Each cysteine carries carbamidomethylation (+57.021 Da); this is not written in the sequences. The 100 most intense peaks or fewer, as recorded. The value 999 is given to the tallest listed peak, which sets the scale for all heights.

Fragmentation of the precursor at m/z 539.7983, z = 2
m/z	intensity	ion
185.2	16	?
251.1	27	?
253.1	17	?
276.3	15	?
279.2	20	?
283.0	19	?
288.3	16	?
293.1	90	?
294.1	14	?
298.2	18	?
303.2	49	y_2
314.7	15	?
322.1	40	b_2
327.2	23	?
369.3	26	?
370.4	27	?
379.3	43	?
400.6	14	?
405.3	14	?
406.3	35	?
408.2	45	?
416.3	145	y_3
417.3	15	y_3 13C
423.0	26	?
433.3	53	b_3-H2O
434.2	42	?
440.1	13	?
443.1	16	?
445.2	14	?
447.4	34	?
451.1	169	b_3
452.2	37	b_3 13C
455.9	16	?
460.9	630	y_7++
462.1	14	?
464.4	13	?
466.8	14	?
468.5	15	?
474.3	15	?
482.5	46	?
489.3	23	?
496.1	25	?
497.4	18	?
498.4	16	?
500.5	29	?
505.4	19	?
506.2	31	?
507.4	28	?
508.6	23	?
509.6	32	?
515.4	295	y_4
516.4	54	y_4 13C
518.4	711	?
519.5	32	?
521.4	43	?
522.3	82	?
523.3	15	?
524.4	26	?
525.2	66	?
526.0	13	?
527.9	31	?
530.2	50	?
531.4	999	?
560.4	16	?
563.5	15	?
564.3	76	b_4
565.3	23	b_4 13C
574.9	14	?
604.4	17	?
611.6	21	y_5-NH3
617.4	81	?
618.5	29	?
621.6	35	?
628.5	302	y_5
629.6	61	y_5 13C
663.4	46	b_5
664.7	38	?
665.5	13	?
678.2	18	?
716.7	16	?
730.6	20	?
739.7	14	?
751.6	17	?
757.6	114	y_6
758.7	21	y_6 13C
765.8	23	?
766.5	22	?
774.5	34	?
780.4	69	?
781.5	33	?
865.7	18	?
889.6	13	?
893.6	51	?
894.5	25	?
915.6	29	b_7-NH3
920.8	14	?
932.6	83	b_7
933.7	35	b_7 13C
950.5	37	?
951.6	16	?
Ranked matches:
1) [Carbamyl]-DYEIVLRK (probable, 85%)
Monoisotopic mass: 1077.5819 Da | Explained intensity: 38% | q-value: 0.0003 | Taxon: Bacillus subtilis | Precursor neutral mass: 1077.582 Da

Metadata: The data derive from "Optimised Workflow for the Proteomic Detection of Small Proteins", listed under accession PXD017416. The origin of the sample is Bacillus subtilis subsp. subtilis str. 168. Sample conditions: strain: 168 trp+; material: cells; extract: Lys-C digest; method: LTQ Orbitrap Elite, CID. For these spectra the fragmentation method was CID. The fragment scans are low resolution (about ±0.5 m/z).